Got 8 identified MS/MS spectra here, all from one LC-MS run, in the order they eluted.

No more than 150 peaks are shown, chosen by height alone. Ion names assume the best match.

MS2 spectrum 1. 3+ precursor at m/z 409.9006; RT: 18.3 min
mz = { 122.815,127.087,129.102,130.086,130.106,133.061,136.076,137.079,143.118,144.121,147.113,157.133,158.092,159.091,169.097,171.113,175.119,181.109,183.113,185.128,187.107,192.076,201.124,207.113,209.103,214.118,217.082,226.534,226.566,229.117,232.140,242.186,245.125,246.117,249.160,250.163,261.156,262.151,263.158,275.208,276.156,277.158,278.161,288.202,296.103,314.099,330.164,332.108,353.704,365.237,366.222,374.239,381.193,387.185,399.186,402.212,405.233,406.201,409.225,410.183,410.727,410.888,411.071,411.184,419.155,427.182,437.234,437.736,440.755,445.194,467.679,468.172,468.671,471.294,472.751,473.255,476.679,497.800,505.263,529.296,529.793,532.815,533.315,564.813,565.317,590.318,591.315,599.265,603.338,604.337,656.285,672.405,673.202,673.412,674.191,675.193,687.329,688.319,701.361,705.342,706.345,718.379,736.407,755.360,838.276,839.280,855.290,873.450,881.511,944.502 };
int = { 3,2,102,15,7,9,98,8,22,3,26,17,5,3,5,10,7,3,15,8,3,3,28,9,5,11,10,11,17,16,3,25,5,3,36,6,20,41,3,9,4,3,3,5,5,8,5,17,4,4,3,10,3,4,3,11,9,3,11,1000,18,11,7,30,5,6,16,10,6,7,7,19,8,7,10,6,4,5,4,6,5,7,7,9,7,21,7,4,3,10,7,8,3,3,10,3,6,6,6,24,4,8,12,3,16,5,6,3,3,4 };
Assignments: 147.11 y1 +K, 275.21 y2 +K, 736.41 y7, 437.23 y8++ +H, 944.50 y9 +A, 472.75 y9++, 529.30 y10++ +I, 564.81 y11++ +A, 171.11 b2 +VA, 129.10 y1-H2O, 130.09 y1-NH3, 672.41 y7-CH4SO, 405.23 y8-CH4SO++, 440.76 y9-CH4SO++, 532.82 y11-CH4SO++, 143.12 a2, 130.11 y1-H2O iso1, 144.12 a2 iso1, 437.74 y8++ iso1, 473.26 y9++ iso1, 529.79 y10++ iso1, 533.32 y11-CH4SO++ iso1, 565.32 y11++ iso1, 673.41 y7-CH4SO iso1
Suggested sequence: VAIAHGM(+15.99)ASVKK
ID confidence: high

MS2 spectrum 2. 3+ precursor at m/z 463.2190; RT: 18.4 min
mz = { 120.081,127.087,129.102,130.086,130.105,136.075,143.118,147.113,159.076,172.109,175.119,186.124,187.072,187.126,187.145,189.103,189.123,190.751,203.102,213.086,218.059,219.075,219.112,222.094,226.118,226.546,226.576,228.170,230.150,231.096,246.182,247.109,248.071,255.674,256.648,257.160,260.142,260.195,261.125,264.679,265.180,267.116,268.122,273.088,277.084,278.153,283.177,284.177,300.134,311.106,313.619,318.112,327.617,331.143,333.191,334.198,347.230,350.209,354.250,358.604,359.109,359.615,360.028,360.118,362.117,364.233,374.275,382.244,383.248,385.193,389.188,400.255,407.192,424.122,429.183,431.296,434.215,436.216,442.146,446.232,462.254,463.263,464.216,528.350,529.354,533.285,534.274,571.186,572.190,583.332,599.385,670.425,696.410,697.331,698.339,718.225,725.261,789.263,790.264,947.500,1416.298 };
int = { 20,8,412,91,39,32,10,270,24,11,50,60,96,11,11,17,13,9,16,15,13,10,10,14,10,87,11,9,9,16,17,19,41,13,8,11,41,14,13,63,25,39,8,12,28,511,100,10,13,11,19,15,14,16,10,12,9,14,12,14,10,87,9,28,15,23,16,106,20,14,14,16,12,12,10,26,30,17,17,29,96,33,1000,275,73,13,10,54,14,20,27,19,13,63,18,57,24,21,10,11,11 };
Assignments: 147.11 y1 +K, 246.18 y2 +V, 374.28 y3 +K, 431.30 y4 +G, 528.35 y5 +P, 264.68 y5++, 599.39 y6 +A, 670.43 y7 +A, 311.11 b2 +M(+15.99)Y, 442.15 b3 +M, 571.19 b4 +E, 718.23 b5 +M(+15.99), 789.26 b6 +A, 129.10 y1-H2O, 130.09 y1-NH3, 228.17 y2-H2O, 247.11 b2-CH4SO, 725.26 b6-CH4SO, 226.12 int(APG), 283.18 int(PGK), 382.24 int(PGKV), 136.08 imm(Y), 130.11 y1-H2O iso1, 265.18 y5++ iso1, 284.18 int(PGK) iso1, 383.25 int(PGKV) iso1, 529.35 y5 iso1, 572.19 b4 iso1, 790.26 b6 iso1
Suggested sequence: M(+15.99)YMEM(+15.99)AAPGKVK
ID confidence: fairly high

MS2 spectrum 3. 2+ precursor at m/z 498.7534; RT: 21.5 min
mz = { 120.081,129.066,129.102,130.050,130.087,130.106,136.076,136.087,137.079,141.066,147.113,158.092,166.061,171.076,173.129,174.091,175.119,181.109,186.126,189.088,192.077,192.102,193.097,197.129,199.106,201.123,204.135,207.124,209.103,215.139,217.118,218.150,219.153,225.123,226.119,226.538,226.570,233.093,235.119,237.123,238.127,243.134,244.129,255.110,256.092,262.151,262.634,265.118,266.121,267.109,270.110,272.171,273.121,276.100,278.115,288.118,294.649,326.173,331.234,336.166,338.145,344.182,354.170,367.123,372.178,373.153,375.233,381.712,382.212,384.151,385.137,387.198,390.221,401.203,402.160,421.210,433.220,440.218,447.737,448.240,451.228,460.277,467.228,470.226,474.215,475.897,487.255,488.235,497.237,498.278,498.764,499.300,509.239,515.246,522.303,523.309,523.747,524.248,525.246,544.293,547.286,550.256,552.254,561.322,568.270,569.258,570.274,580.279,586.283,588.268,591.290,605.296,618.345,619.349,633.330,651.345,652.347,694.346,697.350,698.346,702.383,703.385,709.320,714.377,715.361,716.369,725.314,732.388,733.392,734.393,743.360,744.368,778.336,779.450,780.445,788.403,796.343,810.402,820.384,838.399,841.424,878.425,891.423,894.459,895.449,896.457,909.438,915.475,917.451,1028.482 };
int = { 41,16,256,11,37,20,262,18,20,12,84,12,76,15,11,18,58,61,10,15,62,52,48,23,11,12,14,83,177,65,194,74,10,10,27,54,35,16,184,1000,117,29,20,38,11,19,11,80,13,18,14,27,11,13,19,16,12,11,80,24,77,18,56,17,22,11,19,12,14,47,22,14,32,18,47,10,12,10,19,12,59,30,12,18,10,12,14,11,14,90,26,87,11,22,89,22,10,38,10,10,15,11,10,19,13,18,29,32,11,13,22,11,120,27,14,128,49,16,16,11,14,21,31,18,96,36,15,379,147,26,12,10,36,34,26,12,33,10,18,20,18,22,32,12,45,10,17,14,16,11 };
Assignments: 147.11 y1 +K, 218.15 y2 +A, 331.23 y3 +L, 460.28 y4 +E, 561.32 y5 +T, 618.35 y6 +G, 732.39 y7 +N, 895.45 y8 +Y, 265.12 b2 +TY, 129.10 y1-H2O, 130.09 y1-NH3, 201.12 y2-NH3, 544.29 y5-NH3, 714.38 y7-H2O, 715.36 y7-NH3, 878.43 y8-NH3, 237.12 a2, 215.14 int(EL-CO), 225.12 int(EL-H2O), 243.13 int(EL), 255.11 int(NGT-H2O), 270.11 int(GTE-H2O), 273.12 int(NGT), 278.12 int(YN), 288.12 int(GTE), 326.17 int(TEL-H2O), 344.18 int(TEL), 401.20 int(GTEL), 402.16 int(NGTE), 136.08 imm(Y), 130.11 y1-H2O iso1, 137.08 imm(Y) iso1, 219.15 y2 iso1, 238.13 a2 iso1, 266.12 b2 iso1, 619.35 y6 iso1, 716.37 y7-NH3 iso1, 733.39 y7 iso1, 734.39 y7 iso2, 896.46 y8 iso1
Suggested sequence: TYNGTELAK
ID confidence: high

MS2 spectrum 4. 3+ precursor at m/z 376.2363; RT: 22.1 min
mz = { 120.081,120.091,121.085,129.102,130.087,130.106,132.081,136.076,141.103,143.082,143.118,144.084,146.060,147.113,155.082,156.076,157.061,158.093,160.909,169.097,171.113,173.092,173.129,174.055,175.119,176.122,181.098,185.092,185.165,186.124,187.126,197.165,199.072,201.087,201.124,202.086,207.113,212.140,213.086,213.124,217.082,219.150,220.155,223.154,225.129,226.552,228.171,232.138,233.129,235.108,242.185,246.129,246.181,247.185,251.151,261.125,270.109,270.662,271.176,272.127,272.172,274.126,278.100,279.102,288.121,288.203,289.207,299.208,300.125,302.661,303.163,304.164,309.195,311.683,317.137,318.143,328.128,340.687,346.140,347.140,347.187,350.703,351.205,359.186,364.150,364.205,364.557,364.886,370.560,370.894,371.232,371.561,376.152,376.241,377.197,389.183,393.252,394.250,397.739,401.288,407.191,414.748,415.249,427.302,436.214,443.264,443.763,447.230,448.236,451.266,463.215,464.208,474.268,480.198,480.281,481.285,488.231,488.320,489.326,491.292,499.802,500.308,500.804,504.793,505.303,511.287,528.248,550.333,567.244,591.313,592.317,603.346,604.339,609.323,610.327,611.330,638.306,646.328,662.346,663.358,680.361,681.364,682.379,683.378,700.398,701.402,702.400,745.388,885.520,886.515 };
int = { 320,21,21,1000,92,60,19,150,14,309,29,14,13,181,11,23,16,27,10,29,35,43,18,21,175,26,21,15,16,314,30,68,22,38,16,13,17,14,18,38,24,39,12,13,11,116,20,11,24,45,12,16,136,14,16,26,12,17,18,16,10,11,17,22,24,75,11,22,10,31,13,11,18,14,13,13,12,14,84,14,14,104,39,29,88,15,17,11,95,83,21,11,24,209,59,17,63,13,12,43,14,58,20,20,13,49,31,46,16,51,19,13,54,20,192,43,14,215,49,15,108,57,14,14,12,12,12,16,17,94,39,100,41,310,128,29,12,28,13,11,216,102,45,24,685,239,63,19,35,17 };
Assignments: 175.12 y1 +R, 288.20 y2 +I, 401.29 y3 +L, 488.32 y4 +S, 603.35 y5 +D, 700.40 y6 +P, 350.70 y6++, 414.75 y7++ +K, 885.52 y8 +G, 443.26 y8++, 499.80 y9++ +L, 242.19 b2 +KL, 299.21 b3 +G, 427.30 b4 +K, 158.09 y1-NH3, 271.18 y2-NH3, 491.29 y9-NH3++, 141.10 b3-H2O++, 311.68 b6-NH3++, 370.56 parent-NH3+++, 176.12 y1 iso1, 289.21 y2 iso1, 351.21 y6++ iso1, 370.89 parent-NH3+++ iso1, 371.23 parent-NH3+++ iso2, 415.25 y7++ iso1, 443.76 y8++ iso1, 489.33 y4 iso1, 500.31 y9++ iso1, 701.40 y6 iso1, 702.40 y6 iso2, 886.52 y8 iso1
Suggested sequence: KLGKPDSLIR
ID confidence: high

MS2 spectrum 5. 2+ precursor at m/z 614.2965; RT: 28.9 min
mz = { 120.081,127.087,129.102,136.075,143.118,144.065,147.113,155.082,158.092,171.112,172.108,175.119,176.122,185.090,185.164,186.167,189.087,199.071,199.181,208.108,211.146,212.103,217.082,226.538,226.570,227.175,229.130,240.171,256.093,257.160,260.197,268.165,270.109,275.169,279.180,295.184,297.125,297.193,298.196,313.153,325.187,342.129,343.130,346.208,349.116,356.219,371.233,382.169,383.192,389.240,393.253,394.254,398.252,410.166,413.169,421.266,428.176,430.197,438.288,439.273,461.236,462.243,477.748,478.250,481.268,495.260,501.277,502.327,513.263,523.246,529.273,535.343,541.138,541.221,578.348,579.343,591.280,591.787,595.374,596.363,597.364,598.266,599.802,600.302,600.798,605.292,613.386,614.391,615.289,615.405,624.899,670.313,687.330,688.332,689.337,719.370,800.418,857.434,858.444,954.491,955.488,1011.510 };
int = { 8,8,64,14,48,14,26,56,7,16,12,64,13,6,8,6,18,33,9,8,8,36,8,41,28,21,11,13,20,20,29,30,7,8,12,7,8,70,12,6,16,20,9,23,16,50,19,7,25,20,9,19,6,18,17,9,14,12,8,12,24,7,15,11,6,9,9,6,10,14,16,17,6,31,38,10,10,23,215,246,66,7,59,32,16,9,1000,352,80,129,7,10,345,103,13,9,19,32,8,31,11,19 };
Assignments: 147.11 y1 +K, 275.17 y2 +Q, 346.21 y3 +A, 461.24 y4 +D, 687.33 y6 +PE, 800.42 y7 +I, 857.43 y8 +G, 954.49 y9 +P, 477.75 y9++, 1011.51 y10 +G, 217.08 b2 +DT, 428.18 b5 +GPG, 129.10 y1-H2O, 257.16 y2-H2O, 199.07 b2-H2O, 256.09 b3-H2O, 410.17 b5-H2O, 523.25 b6-H2O, 189.09 a2, 605.29 parent-H2O++, 212.10 int(GPG), 268.17 int(PGI), 313.15 int(TGPG), 325.19 int(GPGI), 342.13 int(PED), 413.17 int(PEDA), 541.22 int(PEDAQ), 343.13 int(PED) iso1, 462.24 y4 iso1, 478.25 y9++ iso1, 688.33 y6 iso1, 689.34 y6 iso2, 858.44 y8 iso1, 955.49 y9 iso1
Suggested sequence: DTGPGIPEDAQK
ID confidence: high

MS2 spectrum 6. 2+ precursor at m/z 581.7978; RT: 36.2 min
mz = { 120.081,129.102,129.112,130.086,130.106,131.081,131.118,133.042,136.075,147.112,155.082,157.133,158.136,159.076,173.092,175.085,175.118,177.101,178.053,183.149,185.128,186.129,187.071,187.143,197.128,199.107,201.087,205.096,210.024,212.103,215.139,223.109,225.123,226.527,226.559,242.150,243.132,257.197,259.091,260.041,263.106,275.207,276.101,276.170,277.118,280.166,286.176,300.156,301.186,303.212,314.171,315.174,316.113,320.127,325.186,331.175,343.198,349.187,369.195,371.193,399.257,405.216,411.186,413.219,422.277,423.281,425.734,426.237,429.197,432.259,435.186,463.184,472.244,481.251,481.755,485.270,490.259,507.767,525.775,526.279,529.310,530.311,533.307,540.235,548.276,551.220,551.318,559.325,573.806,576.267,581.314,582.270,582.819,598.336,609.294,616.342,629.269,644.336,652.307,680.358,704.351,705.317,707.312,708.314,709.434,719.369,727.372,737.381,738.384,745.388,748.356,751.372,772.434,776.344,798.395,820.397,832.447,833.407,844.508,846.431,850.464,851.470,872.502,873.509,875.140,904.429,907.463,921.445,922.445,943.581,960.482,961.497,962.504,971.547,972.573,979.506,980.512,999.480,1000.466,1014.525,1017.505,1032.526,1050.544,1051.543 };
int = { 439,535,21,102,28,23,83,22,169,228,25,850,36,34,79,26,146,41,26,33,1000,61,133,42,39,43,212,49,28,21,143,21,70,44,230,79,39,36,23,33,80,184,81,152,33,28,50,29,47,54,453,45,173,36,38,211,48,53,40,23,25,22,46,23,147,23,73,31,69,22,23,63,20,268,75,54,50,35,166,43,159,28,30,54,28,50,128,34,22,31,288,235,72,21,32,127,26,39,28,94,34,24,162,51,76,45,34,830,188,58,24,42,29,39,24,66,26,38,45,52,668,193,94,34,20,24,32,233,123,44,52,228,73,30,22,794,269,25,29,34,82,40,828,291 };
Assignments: 175.12 y1 +R, 551.22 y4 +TC(+57.02)D, 707.31 y6 +GV, 820.40 y7 +L, 921.45 y8 +T, 242.15 b2 +IQ, 343.20 b3 +T, 225.12 b2-NH3, 325.19 b3-H2O, 129.11 imm(R), 133.04 imm(C(cam)), 708.31 y6 iso1, 922.45 y8 iso1
Suggested sequence: IQTLGVTC(+57.02)DR
ID confidence: fairly high

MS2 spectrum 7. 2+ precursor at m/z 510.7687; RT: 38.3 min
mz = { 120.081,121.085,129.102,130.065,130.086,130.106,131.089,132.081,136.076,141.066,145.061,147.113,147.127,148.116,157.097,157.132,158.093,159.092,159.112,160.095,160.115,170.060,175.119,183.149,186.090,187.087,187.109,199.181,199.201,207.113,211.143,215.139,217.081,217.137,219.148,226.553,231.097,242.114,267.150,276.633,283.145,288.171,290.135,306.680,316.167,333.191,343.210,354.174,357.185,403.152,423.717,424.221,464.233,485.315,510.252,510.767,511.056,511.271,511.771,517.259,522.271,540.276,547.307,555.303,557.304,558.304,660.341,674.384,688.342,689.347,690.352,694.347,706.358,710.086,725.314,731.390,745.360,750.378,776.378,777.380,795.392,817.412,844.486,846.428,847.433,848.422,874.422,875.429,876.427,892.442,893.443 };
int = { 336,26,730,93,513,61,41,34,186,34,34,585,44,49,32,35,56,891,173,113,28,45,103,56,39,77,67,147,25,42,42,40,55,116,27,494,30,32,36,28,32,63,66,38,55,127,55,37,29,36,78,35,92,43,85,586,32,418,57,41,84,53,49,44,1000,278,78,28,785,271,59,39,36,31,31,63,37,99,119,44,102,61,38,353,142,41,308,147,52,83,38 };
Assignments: 147.11 y1 +K, 333.19 y2 +W, 464.23 y3 +M, 290.14 y4++ +D, 187.11 b2 +SV, 343.21 b3 +R, 557.30 b5 +VD, 688.34 b6 +M, 874.42 b7 +W, 129.10 y1-H2O, 130.09 y1-NH3, 316.17 y2-NH3, 817.41 y6-NH3, 540.28 b5-NH3, 159.11 a2, 846.43 a7, 510.77 parent++, 159.09 imm(W), 130.11 y1-H2O iso1, 131.09 y1-NH3 iso1, 148.12 y1 iso1, 160.10 imm(W) iso1, 160.12 a2 iso1, 511.27 parent++ iso1, 511.77 parent++ iso2, 558.30 b5 iso1, 689.35 b6 iso1, 690.35 b6 iso2, 847.43 a7 iso1, 875.43 b7 iso1, 876.43 b7 iso2
Suggested sequence: SVRVDMWK
ID confidence: high

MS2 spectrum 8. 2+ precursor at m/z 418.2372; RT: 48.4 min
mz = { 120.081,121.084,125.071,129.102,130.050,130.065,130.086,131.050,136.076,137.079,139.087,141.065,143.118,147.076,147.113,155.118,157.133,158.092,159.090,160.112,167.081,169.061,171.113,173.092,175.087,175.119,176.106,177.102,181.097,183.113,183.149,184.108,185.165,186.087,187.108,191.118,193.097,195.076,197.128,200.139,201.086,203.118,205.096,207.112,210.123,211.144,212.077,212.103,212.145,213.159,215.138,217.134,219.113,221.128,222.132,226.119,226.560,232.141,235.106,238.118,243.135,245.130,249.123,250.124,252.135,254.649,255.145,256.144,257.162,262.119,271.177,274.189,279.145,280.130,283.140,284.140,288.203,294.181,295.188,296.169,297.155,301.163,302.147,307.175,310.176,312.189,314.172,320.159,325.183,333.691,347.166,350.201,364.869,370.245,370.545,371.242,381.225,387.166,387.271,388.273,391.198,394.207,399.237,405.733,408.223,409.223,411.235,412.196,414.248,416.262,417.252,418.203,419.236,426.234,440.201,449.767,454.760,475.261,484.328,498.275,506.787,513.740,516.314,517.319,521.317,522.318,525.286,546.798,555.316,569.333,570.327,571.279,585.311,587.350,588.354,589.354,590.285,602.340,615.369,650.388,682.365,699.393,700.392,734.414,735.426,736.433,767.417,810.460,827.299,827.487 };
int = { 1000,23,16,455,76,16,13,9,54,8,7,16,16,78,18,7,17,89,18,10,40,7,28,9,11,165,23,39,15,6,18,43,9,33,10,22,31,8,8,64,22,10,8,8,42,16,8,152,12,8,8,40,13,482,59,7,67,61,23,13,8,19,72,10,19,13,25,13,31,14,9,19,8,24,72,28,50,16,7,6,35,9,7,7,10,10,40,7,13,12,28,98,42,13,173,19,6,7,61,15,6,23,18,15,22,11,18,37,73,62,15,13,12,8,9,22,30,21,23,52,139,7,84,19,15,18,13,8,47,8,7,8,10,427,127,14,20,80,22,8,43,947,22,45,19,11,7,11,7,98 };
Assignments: 175.12 y1 +R, 274.19 y2 +V, 387.27 y3 +L, 516.31 y4 +E, 587.35 y5 +A, 294.18 y5++, 734.41 y6 +F, 249.12 b2 +TF, 320.16 b3 +A, 158.09 y1-NH3, 257.16 y2-NH3, 370.25 y3-NH3, 570.33 y5-NH3, 302.15 b3-H2O, 221.13 a2, 314.17 int(AEL), 120.08 imm(F), 121.08 imm(F) iso1, 222.13 a2 iso1, 250.12 b2 iso1, 388.27 y3 iso1, 517.32 y4 iso1, 588.35 y5 iso1, 589.35 y5 iso2
Suggested sequence: TFAELVR
ID confidence: high

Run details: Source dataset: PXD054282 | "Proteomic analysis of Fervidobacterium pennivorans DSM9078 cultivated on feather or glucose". The sample was sourced from Fervidobacterium pennivorans DSM 9078. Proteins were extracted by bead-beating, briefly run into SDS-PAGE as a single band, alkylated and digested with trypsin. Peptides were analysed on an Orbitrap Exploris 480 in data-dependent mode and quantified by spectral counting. The sample: strain: DSM 9078; genome: CP003260. The peptides come from proteins digested with trypsin. The spectra were recorded on Orbitrap Exploris 480.